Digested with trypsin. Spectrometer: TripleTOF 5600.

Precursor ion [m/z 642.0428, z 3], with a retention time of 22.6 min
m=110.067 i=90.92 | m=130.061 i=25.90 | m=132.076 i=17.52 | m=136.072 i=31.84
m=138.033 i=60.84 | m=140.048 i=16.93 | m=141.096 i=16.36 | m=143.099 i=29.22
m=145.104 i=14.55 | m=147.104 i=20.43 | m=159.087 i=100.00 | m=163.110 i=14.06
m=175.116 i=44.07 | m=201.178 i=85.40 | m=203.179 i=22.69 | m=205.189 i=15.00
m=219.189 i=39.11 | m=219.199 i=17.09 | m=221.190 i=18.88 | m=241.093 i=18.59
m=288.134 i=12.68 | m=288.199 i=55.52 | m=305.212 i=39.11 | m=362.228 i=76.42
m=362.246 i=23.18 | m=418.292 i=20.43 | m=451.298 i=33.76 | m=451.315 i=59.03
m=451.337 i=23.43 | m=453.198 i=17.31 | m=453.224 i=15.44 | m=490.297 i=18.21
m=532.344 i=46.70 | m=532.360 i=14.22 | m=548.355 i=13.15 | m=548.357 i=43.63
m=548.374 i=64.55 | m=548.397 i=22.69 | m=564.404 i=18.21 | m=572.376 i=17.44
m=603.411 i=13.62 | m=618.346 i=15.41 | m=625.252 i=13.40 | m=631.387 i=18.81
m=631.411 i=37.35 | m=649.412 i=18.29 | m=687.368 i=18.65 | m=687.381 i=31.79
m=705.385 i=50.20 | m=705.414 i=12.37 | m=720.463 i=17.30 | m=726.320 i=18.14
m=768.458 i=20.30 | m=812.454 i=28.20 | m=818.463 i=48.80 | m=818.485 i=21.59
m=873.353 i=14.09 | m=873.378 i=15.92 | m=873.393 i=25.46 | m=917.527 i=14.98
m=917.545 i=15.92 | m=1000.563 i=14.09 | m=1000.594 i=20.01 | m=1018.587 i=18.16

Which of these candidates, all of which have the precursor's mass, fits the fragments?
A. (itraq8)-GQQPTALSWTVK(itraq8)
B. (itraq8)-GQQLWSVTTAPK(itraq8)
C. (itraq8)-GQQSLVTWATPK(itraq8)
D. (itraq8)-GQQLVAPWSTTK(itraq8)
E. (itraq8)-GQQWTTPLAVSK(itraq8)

Choose C, (itraq8)-GQQSLVTWATPK(itraq8).

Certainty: 0.99
Fragment matches: tag ion (305.212), b1+ (362.228), y1+ (451.315), b2+ (490.297), y2+ (548.374), b3+ (618.346), y3-H2O+ (631.411), y3+ (649.412), b4-H2O+ (687.368), b4+ (705.385), y4+ (720.463), b5+ (818.463), b6+ (917.527), b7-H2O+ (1000.563), b7+ (1018.587)